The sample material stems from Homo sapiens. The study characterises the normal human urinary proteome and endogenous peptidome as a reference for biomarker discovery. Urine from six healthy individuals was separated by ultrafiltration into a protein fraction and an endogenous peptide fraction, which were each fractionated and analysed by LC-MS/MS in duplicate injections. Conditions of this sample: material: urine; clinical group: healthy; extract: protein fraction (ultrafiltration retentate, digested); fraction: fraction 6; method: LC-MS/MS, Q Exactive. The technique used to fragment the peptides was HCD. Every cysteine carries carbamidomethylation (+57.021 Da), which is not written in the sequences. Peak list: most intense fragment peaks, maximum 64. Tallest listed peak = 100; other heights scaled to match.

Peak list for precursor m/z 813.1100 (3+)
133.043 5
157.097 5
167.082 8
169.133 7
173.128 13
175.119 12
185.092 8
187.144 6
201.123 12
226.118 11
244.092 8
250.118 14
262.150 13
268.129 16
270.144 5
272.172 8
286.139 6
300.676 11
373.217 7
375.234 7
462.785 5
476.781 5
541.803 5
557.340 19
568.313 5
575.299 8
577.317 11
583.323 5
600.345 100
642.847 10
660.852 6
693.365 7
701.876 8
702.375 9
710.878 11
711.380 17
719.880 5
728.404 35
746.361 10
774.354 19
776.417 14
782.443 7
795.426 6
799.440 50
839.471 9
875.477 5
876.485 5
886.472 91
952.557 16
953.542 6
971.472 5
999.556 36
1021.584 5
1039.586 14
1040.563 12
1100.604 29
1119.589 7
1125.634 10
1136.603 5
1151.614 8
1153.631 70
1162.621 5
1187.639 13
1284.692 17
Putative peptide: ISSLRPQGLSNPSTLSAQPQLSR
ID confidence: confident
Elemental formula: C103H177N33O35; Mass error: -0.1 ppm; Matched intensity: 80%; Cleavages seen: 18 of 22; Protein match: Macrophage colony-stimulating factor 1 (CSF1, P09603); Residues: 405-427; Precursor neutral mass: 2436.308 Da; Residues the ladder does not order: S3-R5, P6-Q7, P19-Q20
Fragment matches: 175.119 is y(1), 262.150 is y(2), 375.234 is y(3), 600.345 is y(5), 300.676 is y(5) 2+, 728.404 is y(6), 799.440 is y(7), 886.472 is y(8), 999.556 is y(9), 1100.604 is y(10), 1187.639 is y(11), 1284.692 is y(12), 642.847 is y(12) 2+, 1162.621 is y(22) 2+, 201.123 is b(2), 557.340 is b(5), 782.443 is b(7), 839.471 is b(8), 952.557 is b(9), 476.781 is b(9) 2+, 1039.586 is b(10), 1153.631 is b(11), 577.317 is b(11) 2+, 719.880 is b(14) 2+, 583.323 is y(5)-NH3, 711.380 is y(6)-NH3, 541.803 is y(10)-H2O 2+, 270.144 is b(3)-H2O, 1021.584 is b(10)-H2O, 1136.603 is b(11)-NH3, 568.313 is b(11)-H2O 2+, 660.852 is b(13)-NH3 2+, 710.878 is b(14)-H2O 2+, 173.128 is a(2), 1125.634 is a(11), 157.097 is internal PS-CO, 167.082 is internal PS-H2O, 185.092 is internal PS, 226.118 is internal PQ, 268.129 is internal PST-H2O, 286.139 is internal PST